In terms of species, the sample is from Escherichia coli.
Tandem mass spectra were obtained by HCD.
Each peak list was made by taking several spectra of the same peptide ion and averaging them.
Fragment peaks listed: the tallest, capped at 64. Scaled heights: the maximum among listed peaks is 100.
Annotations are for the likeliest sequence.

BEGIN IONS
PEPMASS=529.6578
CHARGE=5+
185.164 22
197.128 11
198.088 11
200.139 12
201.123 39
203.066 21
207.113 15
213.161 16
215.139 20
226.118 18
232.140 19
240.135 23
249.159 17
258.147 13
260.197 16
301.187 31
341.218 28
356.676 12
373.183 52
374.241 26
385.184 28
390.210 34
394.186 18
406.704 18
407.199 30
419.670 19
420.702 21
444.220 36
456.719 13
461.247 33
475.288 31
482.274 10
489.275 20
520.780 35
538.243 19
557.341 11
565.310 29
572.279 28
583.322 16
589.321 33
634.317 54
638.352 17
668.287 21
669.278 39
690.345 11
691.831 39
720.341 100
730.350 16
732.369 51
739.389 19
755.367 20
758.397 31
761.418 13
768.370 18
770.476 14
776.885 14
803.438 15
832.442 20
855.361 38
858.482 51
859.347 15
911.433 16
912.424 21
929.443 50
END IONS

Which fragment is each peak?
260.197 is y2 +LK | 374.241 is y4 +GG | 475.288 is y5 +T | 638.352 is y6 +Y | 634.317 is y12++ | 691.831 is y13++ +N(+0.98) | 720.341 is y14++ +G | 776.885 is y15++ +I | 373.183 is b3 +RTD | 444.220 is b4 +A | 572.279 is b5 +Q | 394.186 is b7++ +NT | 929.443 is b9 +AA | 768.370 is y15-NH3++ | 385.184 is b7-H2O++ | 420.702 is b8-H2O++ | 911.433 is b9-H2O | 912.424 is b9-NH3 | 538.243 is b10-NH3++

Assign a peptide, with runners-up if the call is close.
RTDAQNTAAYIGN(+0.98)GDRAETYTGGLK 99%

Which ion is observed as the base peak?
m/z 720.341 is y14++: the last 14 residues (GNGDRAETYTGGLK), charge 2+.

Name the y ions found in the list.
y2, y4, y5, y6, y12, y13, y14 and y15.

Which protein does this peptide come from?
Outer membrane porin C (ompC, P06996), residues 223 to 247.

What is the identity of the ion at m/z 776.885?
m/z 776.885: y15++, the last 15 residues (IGNGDRAETYTGGLK), charge 2+.